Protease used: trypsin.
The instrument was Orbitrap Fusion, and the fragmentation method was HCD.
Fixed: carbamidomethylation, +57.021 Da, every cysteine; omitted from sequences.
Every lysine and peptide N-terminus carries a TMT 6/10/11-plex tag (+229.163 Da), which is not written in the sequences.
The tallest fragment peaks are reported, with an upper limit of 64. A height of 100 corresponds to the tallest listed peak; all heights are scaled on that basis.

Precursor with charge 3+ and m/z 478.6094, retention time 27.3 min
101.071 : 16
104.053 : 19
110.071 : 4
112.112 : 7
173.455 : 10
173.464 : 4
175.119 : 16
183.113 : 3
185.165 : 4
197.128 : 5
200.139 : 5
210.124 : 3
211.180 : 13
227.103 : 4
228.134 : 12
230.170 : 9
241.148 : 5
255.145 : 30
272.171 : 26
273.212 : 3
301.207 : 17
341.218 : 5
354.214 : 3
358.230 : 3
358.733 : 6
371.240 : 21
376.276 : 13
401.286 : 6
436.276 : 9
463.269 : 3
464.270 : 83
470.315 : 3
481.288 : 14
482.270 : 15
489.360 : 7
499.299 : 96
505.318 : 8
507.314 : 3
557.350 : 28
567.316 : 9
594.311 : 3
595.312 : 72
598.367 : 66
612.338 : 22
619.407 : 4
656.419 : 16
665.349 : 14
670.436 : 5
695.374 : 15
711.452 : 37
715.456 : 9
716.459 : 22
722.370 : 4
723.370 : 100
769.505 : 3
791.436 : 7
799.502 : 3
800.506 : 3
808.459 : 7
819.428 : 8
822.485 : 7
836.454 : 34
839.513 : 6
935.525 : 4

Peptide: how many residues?
It has 10 residues.

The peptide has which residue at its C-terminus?
The residue is arginine (R).

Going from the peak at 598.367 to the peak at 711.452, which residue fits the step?
The separation is 113.085, consistent with leucine or isoleucine (L/I) at residue mass 113.084.

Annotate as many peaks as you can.
y1 +R 175.119
y2 +P 272.171
y3 +V 371.240
y4 +Q 499.299
y5 +V 598.367
y6 +L 711.452
y7 +Q 839.513
y9^2 +YM 567.316
b1 +A 301.207
b2 +Y 464.270
b3 +M 595.312
b4 +Q 723.370
b5 +L 836.454
b6 +V 935.525
y2-NH3 255.145
y3-NH3 354.214
y4-H2O 481.288
y4-NH3 482.270
y7-NH3 822.485
b5-NH3 819.428
a1 273.212
a2 436.276
a4 695.374
a5 808.459
VP internal 197.128
VQ-CO internal 200.139
VQ internal 228.134
QLV internal 341.218
imm. Q 101.071
imm. M 104.053
whole tag 230.170

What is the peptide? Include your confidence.
1. AYMQLVQVPR: near certain, 99%
Further peaks fit a co-eluting peptide: LVDVICEK/3 at m/z 478.62, with y1 376.276, y2 505.318, b3 557.350, b4 656.419, y3 665.349, b5 769.505